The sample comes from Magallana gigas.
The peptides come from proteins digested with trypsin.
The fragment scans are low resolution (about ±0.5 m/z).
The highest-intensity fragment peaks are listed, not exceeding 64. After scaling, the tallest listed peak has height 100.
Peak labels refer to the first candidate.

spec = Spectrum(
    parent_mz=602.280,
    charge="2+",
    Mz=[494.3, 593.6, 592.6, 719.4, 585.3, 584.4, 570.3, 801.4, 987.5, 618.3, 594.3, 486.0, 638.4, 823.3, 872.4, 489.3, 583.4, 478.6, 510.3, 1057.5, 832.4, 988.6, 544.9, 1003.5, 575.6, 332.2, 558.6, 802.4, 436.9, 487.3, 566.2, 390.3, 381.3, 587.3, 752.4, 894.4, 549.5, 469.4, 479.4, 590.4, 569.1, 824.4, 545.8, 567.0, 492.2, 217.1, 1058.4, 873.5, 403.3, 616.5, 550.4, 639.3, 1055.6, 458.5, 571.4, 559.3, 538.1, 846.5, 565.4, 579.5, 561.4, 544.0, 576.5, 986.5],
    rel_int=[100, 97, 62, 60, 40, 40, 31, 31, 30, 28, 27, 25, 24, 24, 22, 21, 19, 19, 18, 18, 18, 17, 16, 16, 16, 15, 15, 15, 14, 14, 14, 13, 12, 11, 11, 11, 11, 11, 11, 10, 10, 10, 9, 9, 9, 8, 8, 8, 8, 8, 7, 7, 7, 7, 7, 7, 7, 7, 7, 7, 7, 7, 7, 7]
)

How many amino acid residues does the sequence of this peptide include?
The peptide is 10 residues long.

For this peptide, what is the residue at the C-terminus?
K, lysine.

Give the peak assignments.
b2 (217.1), b3 (332.2), y3 (381.3), y7(2+) (436.9), y8(2+) (494.3), y4 (510.3), a5 (538.1), b5 (566.2), prec-18(2+) (593.6), y5 (638.4), y5 13C (639.3), y6 (801.4), y6 13C (802.4), b7 (823.3), b7 13C (824.4), y7 (872.4), y7 13C (873.5), b8 (894.4), y8 (987.5), y8 13C (988.6), b9 (1057.5), b9 13C (1058.4)

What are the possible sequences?
SEDAYKEAYK
Conf.: 99%